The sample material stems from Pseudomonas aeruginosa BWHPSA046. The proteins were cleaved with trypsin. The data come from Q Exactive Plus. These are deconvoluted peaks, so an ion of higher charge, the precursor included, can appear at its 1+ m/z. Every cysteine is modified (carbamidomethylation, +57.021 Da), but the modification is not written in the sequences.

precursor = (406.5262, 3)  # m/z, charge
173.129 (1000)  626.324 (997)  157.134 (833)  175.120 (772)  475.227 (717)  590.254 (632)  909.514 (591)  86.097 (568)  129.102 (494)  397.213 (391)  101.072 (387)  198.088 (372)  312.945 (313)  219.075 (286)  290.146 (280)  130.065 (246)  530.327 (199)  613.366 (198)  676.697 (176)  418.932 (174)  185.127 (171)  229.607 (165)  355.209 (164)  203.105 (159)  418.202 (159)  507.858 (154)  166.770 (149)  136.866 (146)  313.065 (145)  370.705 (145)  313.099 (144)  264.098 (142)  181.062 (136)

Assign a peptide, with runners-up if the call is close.
KWQGQDGQDR
Est. probability: 99%

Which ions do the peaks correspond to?
175.120 = y(1) | 290.146 = y(2) | 418.202 = y(3) | 475.227 = y(4) | 590.254 = y(5) | 229.607 = y(4)-NH3^2+ | 101.072 = immonium Q

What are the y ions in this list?
y1, y2, y3, y4 and y5.

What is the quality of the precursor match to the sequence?
The deviation from the calculated m/z of 406.5268 is -1.4 ppm.

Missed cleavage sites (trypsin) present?
1 missed: after K1.

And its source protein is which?
Single-stranded DNA-binding protein (ssb, P40947), residues 87 to 96.